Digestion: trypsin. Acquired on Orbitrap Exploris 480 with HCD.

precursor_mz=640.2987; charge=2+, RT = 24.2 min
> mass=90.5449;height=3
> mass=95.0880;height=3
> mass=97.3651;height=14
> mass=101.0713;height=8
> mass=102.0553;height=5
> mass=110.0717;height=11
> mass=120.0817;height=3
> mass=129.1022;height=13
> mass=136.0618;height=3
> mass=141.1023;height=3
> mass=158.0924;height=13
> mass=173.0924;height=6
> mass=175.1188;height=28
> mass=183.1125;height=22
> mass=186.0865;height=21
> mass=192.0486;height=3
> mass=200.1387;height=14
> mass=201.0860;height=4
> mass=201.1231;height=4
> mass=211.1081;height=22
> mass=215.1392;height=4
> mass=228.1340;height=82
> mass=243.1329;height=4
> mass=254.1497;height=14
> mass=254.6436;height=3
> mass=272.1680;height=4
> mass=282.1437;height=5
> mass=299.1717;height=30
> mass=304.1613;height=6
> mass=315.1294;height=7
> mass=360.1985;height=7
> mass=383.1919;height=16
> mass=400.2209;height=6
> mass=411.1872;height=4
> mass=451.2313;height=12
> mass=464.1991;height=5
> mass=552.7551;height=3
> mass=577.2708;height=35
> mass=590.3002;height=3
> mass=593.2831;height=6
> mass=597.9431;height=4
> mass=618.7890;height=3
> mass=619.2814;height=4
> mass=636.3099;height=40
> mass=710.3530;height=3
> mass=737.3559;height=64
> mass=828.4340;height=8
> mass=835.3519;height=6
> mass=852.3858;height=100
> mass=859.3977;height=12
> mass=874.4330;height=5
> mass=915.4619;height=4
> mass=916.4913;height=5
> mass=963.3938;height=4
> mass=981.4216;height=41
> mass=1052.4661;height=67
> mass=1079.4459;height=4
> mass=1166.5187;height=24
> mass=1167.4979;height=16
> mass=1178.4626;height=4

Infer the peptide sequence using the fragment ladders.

From precursor m/z 640.2987 and charge 2+, the neutral mass comes to 1278.583 Da.

y ladder as read from the C-terminus, with water plus a proton (19.018) as the base:
y1 175.1188: +156.1010 = R
y2 304.1613: +129.0425 = E
y3 451.2313: +147.0700 = F
y5 636.3099: +185.0786 = possibly A + N, or G + Q
y6 737.3559: +101.0460 = T
y7 852.3858: +115.0299 = tentatively D
y8 981.4216: +129.0358 = E
y9 1052.4661: +71.0445 = A
y10 1166.5187: +114.0526 = N
Last y -> MH+ (whole peptide): 113.07 = L/I

b ions, from the N-terminus, starting at a proton (1.007):
b2 228.1340: +227.1267 = possibly A + R, or L/I + N, or Q + V
b3 299.1717: +71.0377 = A

That gives LNAE[115.0299 Da]T[185.0786 Da]FER; these steps do not settle the rest. L stands for leucine or isoleucine, which have the same mass.

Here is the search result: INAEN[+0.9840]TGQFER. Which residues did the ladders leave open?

N[+0.9840] weighs 115.027, for the gap of 115.0299.
GQ weighs 185.080, for the gap of 185.0786.
Whole peptide: calculated 1278.584 Da, measured 1278.583.

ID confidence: very strong
Identified fragments:
101.07  imm(Q)
102.06  imm(E)
120.08  imm(F)
158.09  y1-NH3
173.09  internal AE-CO
175.12  y1
186.09  internal NA
200.14  a2
201.09  internal AE
211.11  b2-NH3
228.13  b2
282.14  b3-NH3
299.17  b3
304.16  y2
315.13  internal NAE
411.19  b4-NH3
451.23  y3
619.28  y5-NH3
636.31  y5
737.36  y6
835.35  y7-NH3
852.39  y7
981.42  y8
1052.47  y9
1166.52  y10